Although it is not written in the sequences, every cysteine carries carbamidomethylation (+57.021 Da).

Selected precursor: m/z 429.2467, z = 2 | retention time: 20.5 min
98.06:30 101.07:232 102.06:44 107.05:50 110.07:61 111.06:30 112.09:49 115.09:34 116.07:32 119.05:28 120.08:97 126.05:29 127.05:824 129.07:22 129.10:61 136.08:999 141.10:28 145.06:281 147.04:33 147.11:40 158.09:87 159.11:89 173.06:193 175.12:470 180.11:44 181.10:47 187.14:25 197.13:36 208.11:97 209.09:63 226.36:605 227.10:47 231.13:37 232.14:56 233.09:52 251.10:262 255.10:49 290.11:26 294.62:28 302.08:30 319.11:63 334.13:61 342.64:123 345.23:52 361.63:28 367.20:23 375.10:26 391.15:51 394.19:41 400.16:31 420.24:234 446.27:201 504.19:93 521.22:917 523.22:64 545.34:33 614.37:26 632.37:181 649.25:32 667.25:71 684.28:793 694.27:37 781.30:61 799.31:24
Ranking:
1. QPSVTIGR 99%
Modifications: none
Mass error: +2.5 ppm
Share of listed intensity explained: 21%
Backbone bonds with an ion: 6 of 7
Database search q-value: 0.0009
Protein: Forkhead box protein K1 (FOXK1, P85037)
Residues: 120-127
Labelled peaks: a1 = 101.07, immonium R-NH3 = 112.09, y1-NH3 = 158.09, y1 = 175.12, b2-H2O = 208.11, b2-NH3 = 209.09, y2 = 232.14, y3 = 345.23, parent-H2O(2+) = 420.24, y4 = 446.27, y5 = 545.34, y6-H2O = 614.37, y6 = 632.37

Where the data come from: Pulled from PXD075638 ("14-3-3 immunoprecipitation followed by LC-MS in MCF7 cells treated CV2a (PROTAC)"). The sample was sourced from Homo sapiens. Recorded for this sample: strain: MCF7; material: cells; extract: pan-14-3-3 immunoprecipitation. Proteins were digested with trypsin. The spectra come from Orbitrap Exploris 480, and fragmentation was by HCD.